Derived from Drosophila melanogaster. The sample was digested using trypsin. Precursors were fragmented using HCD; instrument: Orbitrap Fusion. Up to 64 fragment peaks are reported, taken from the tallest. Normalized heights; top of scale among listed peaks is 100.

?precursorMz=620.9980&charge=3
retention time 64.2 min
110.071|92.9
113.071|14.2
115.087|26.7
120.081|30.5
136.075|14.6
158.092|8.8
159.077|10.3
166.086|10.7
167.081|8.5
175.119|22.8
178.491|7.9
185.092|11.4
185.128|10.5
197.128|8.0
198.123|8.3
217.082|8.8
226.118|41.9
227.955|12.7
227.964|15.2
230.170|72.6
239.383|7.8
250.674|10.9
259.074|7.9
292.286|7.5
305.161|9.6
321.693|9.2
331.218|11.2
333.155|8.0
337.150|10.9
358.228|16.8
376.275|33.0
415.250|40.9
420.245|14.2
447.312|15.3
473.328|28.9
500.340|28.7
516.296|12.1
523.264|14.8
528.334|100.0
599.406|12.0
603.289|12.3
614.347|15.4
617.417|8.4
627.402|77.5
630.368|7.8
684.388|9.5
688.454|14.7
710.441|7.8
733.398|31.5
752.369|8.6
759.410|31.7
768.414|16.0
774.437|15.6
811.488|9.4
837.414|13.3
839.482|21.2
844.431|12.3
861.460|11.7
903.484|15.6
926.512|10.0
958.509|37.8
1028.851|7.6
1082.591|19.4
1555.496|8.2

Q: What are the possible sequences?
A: [TMT6plex]-QGIVM[Oxidation]EPQLPSNFR
Assignment confidence: firm

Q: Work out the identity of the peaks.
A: y1 = 175.12 | y4 = 523.26 | y6 = 733.40 | y7 = 861.46 | y8 = 958.51 | b1 = 358.23 | b2 = 415.25 | b3 = 528.33 | b4 = 627.40 | b5 = 774.44 | b6 = 903.48 | y1-NH3 = 158.09 | y2-NH3 = 305.16 | y5-NH3 = 603.29 | y7-NH3 = 844.43 | b5-CH4SO = 710.44 | b6-CH4SO = 839.48 | a3 = 500.34 | a4 = 599.41 | Imm-F = 120.08 | tag ion = 230.17